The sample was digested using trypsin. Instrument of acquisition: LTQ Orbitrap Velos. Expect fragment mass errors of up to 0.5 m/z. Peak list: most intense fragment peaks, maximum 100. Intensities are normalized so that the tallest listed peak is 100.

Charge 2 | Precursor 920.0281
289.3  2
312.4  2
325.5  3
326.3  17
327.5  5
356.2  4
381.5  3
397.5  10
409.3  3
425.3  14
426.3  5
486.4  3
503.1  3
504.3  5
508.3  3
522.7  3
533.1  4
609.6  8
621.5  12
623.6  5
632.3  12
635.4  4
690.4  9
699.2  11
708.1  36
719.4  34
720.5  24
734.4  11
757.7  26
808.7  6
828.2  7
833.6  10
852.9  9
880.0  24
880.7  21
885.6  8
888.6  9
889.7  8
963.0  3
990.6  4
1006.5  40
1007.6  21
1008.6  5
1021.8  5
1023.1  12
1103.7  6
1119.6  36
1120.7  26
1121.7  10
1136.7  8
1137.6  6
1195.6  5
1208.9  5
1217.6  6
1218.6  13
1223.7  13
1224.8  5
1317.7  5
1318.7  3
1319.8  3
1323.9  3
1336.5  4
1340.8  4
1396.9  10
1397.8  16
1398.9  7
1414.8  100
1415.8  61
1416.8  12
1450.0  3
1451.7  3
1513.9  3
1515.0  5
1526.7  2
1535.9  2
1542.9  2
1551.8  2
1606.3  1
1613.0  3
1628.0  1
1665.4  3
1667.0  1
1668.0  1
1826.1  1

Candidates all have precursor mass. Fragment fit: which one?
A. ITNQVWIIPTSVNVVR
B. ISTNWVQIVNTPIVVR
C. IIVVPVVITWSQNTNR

Choice C (IIVVPVVITWSQNTNR). The b and y ion matches total 1 for A, 2 for B and 22 for C.

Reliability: firm
Assigned peaks: y2+ (289.3), b3+ (326.3), a4+ (397.5), b4+ (425.3), b4+ isotope (426.3), y4-H2O+ (486.4), b6+ (621.5), y5+ (632.3), y12++ (708.1), y6+ (719.4), b7+ (720.5), y13++ (757.7), b8+ (833.6), y8+ (1006.5), y8+ isotope (1007.6), b10-NH3+ (1103.7), y9+ (1119.6), y10+ (1218.6), y11+ (1317.7), y12-NH3+ (1397.8), y12-NH3+ isotope (1398.9), y12+ (1414.8), y12+ isotope (1415.8), b13+ (1450.0), y13+ (1513.9), y14+ (1613.0)